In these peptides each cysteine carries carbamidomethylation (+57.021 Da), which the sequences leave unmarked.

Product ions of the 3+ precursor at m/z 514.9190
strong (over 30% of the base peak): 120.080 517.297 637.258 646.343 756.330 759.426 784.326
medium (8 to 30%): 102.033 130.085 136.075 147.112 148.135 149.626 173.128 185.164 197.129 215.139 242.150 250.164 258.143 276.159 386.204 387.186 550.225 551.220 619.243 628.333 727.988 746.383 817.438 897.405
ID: DRYDSFIELQEK
Est. probability: 0.99
Alternatives: none close
PTMs: none
Monoisotopic mass: 1541.7362 Da
Share of listed intensity explained: 80%
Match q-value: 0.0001
Source protein: Phenylalanine--tRNA ligase beta subunit (FARSB, Q9NSD9)
Species: Homo sapiens
Observed mass: 1541.735 Da
Peaks accounted for:
* 147.11 = y1
* 276.16 = y2
* 517.30 = y4
* 646.34 = y5
* 759.43 = y6
* 550.23 = b4
* 637.26 = b5
* 784.33 = b6
* 897.41 = b7
* 130.09 = y1-NH3
* 258.14 = y2-H2O
* 386.20 = y3-H2O
* 387.19 = y3-NH3
* 628.33 = y5-H2O
* 619.24 = b5-H2O
* 756.33 = a6
* 242.15 = int. LQ
* 120.08 = imm F
* 136.08 = imm Y

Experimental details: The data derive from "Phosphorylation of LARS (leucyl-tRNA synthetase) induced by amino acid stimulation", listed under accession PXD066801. Taxon: Homo sapiens. Sample conditions: strain: HEK293T; material: cells; genotype: overexpression of FLAG-tagged LARS; extract: anti-FLAG affinity purification, in-gel digest of LARS band. Enzyme: trypsin. The experiment used Orbitrap Eclipse as its mass spectrometer.